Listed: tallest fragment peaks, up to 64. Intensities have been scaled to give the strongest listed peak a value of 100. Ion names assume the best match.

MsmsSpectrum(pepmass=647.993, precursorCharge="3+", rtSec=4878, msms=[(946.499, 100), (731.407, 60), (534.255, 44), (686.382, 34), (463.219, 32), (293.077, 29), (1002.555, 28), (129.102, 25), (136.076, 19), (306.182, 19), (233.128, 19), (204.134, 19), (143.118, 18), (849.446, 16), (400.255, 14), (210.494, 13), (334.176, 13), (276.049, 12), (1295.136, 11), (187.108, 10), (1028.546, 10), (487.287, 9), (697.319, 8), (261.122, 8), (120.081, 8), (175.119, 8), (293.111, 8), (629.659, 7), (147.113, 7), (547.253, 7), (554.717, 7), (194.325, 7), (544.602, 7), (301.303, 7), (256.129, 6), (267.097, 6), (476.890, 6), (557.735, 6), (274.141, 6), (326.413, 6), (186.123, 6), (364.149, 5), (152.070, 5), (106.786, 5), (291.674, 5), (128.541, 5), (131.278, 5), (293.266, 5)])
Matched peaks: y1-H2O (129.102) | imm(Y) (136.076) | a1 (143.118) | y1 (147.113) | y2-H2O (186.123) | y2-NH3 (187.108) | y2 (204.134) | PY-CO internal (233.128) | PY internal (261.122) | YE internal (293.111) | a2 (306.182) | b2 (334.176) | YEA internal (364.149) | y4 (400.255) | b3 (463.219) | y5 (487.287) | b4 (534.255) | PYAQS internal (547.253) | y7 (686.382) | b5 (697.319) | y8 (849.446) | y9 (946.499)
First choice: [+57.0215]-LYEAYEGIPYAQSPVGK
Confidence: 75%
Alternatives: anything else (confidence 25%)
Precursor neutral mass: 1940.957 Da

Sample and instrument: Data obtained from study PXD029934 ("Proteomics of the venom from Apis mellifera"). This one is from Apis mellifera. Recorded for this sample: material: crude venom. Digestion was done with trypsin. The peptides were measured on Q Exactive HF-X.